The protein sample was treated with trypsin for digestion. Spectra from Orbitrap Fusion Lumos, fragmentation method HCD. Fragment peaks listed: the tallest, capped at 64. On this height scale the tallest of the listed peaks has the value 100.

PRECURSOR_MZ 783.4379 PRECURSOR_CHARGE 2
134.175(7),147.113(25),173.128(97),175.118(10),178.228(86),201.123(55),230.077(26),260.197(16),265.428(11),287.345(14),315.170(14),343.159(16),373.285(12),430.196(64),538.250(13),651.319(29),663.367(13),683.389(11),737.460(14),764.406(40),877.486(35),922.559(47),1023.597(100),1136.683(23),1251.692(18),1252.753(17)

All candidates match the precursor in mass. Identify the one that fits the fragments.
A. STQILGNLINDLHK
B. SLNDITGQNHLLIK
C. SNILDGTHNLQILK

Best fit: B
Matched b and y fragment ions: 1 for A, 12 for B and 6 for C.

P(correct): 0.99
Assigned peaks:
  147.113 y1
  173.128 a2
  201.123 b2
  230.077 int. ND
  260.197 y2
  315.170 b3
  343.159 int. LND
  373.285 y3
  430.196 b4
  683.389 y12^2+
  737.460 y6
  922.559 y8
  1023.597 y9
  1136.683 y10
  1251.692 y11